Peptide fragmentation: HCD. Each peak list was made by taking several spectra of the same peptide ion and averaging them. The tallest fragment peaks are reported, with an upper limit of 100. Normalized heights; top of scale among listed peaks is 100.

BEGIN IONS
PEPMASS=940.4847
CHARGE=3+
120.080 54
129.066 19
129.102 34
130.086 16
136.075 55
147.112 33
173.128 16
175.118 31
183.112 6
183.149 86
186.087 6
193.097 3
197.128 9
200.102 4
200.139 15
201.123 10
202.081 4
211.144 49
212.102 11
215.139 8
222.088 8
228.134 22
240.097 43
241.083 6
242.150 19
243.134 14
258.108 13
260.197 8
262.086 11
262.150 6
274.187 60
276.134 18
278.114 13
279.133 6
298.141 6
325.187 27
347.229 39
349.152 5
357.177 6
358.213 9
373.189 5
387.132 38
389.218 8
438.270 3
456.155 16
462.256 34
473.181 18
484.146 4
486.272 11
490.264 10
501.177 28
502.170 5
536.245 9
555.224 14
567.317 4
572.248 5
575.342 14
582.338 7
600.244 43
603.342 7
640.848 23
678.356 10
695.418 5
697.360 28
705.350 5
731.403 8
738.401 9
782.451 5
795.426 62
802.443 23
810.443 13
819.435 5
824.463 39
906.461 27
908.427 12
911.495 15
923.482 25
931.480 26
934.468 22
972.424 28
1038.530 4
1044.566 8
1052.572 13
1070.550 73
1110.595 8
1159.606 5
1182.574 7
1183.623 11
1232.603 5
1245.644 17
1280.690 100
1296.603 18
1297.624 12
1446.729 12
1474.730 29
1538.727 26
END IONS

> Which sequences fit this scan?
1. QQMNVDTRPINLEPIFQGYIDSLK, 99%

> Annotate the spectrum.
120.080 (immonium F); 129.102 (y1-H2O+); 130.086 (y1-NH3+); 136.075 (immonium Y); 147.112 (y1+); 173.128 (SL-CO internal); 183.112 (SL-H2O internal); 183.149 (PI-CO internal); 186.087 (QG internal); 200.139 (IN-CO internal); 201.123 (SL internal); 211.144 (PI internal); 215.139 (LE-CO internal); 228.134 (IN internal); 240.097 (b2-NH3+); 243.134 (LE internal); 260.197 (y2+); 276.134 (FQ internal); 325.187 (PIN internal); 347.229 (y3+); 349.152 (QGY internal); 357.177 (NLE internal); 358.213 (PIF internal); 373.189 (DTR internal); 389.218 (IFQ internal); 438.270 (PINL internal); 462.256 (y4+); 486.272 (PIFQ internal); 567.317 (PINLE internal); 575.342 (y5+); 640.848 (y11++); 738.401 (y6+); 795.426 (y7+); 906.461 (y8-NH3+); 923.482 (y8+); 934.468 (p-H2O+++); 1052.572 (y18++); 1070.550 (y9+); 1159.606 (y20++); 1280.690 (y11+); 1297.624 (b11+)

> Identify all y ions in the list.
y1, y2, y3, y4, y5, y6, y7, y8, y9, y11, y18 and y20.

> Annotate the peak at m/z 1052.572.
The annotation at m/z 1052.572 is y18++, which stands for the last 18 residues (TRPINLEPIFQGYIDSLK), charge 2+.

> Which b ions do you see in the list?
b11.